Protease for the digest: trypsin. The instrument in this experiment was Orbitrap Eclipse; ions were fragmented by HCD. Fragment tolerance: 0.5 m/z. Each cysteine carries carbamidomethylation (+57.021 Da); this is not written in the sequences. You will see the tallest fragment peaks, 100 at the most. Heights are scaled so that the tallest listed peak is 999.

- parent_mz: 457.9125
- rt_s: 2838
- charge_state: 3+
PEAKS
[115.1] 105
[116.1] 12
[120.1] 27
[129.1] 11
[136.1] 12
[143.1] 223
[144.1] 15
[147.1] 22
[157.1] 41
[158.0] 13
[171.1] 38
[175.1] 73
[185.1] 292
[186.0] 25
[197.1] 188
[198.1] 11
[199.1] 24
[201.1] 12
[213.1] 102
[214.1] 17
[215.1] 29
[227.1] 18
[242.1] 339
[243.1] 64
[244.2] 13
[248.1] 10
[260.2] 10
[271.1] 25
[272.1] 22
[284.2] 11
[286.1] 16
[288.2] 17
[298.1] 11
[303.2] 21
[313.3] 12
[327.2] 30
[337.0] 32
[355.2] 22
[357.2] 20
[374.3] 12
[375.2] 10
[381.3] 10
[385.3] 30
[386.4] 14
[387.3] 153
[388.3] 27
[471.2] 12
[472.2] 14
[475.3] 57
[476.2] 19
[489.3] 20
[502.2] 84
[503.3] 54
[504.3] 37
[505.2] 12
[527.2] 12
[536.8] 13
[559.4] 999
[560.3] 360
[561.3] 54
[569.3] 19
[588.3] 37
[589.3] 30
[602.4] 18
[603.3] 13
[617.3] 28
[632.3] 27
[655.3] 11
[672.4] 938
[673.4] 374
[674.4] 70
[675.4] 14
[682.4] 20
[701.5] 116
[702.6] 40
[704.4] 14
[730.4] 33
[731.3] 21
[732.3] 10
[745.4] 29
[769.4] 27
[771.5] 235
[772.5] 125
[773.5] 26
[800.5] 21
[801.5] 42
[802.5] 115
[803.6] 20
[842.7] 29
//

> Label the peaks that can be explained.
y1 +R = 175.1, y3 +VL = 387.3, y8 = 771.5, y9 +A = 842.7, b2 +AA = 143.1, b7 = 672.4, y1-H2O = 157.1, a2 = 115.1, a5 = 502.2, y3 M+1 = 388.3, b7 M+1 = 673.4, y8 M+1 = 772.5

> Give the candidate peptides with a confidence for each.
AAEEEAAAGGKVLR - fairly confident

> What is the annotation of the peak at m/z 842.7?
Identity of m/z 842.7: y9 - the last 9 residues (AAAGGKVLR), charge 1+.